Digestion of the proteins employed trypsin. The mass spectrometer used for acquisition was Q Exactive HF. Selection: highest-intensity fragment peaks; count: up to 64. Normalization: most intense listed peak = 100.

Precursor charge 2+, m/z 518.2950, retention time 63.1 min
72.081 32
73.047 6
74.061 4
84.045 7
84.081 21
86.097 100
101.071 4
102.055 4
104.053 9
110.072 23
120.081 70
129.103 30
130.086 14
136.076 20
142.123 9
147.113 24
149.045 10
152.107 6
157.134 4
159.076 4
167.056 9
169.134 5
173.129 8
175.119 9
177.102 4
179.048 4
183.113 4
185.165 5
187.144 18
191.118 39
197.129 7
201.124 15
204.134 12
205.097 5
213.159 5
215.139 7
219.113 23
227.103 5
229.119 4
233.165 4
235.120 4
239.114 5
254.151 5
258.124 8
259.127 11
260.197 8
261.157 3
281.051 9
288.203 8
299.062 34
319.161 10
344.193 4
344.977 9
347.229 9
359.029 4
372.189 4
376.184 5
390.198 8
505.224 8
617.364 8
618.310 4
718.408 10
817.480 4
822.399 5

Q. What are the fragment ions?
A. 147.113 (y1); 260.197 (y2); 347.229 (y3); 617.364 (y7); 718.408 (y8); 817.480 (y9); 219.113 (b2); 129.103 (y1-H2O); 130.086 (y1-NH3); 191.118 (a2); 159.076 (internal TG); 173.129 (internal VT-CO); 183.113 (internal VT-H2O); 201.124 (internal VT); 72.081 (immonium V); 74.061 (immonium T); 84.081 (immonium K-NH3); 86.097 (immonium L/I); 120.081 (immonium F)

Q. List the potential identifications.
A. AFVTGGGVSLK (0.99)

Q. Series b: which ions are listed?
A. b2.